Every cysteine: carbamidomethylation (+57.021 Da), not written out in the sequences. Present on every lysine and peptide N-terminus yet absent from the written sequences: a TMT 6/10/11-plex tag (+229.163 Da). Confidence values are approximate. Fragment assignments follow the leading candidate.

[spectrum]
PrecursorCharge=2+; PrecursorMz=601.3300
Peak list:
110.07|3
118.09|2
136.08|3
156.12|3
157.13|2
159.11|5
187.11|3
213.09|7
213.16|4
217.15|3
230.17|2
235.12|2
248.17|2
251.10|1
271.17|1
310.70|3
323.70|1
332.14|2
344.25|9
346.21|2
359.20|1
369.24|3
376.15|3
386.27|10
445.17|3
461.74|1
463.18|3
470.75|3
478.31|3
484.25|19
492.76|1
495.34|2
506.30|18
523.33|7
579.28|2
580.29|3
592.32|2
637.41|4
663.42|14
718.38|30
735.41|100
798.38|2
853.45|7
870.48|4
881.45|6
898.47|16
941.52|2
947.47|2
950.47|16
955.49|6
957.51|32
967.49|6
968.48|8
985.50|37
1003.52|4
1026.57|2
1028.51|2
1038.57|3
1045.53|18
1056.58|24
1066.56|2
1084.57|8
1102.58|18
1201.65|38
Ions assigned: 118.09 -> y1+; 217.15 -> y2+; 386.27 -> b1+; 523.33 -> b2+; 735.41 -> b4+; 898.47 -> b5+; 985.50 -> b6+; 1084.57 -> b7+; 798.38 -> y7-H2O+; 506.30 -> b2-NH3+; 718.38 -> b4-NH3+; 359.20 -> b4-H2O++; 881.45 -> b5-NH3+; 967.49 -> b6-H2O+; 968.48 -> b6-NH3+; 484.25 -> b6-H2O++; 1066.56 -> b7-H2O+; 495.34 -> a2+; 870.48 -> a5+; 957.51 -> a6+; 1056.58 -> a7+; 592.32 -> p-H2O++; 1201.65 -> p+; 159.11 -> int SV-CO; 187.11 -> int SV; 213.09 -> int PD; 235.12 -> int HP; 251.10 -> int YS; 376.15 -> int PDY; 463.18 -> int PDYS; 110.07 -> immonium H; 136.08 -> immonium Y; 230.17 -> intact tag
Peptide matches: {"RHPDYSVV": 0.99}
PTMs: only the fixed ones; Precursor mass error: +0.0 ppm; Share of listed intensity explained: 74%; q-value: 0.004; Species: Homo sapiens; Precursor neutral mass: 1200.645 Da

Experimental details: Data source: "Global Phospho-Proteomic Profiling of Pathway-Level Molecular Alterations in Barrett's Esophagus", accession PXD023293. The sample analysed here came from Homo sapiens. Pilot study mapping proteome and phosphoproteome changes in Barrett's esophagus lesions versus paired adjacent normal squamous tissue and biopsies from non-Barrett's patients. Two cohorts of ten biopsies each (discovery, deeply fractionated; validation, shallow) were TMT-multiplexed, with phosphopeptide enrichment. Experimental condition: material: esophageal biopsy; multiplexed: Barrett's esophagus, paired adjacent normal and non-Barrett's control biopsies. The proteins underwent trypsin digestion. Mass spectrometer: Q Exactive HF-X. Multiply charged fragments may be listed at their singly charged m/z, since the data were charge-deconvoluted.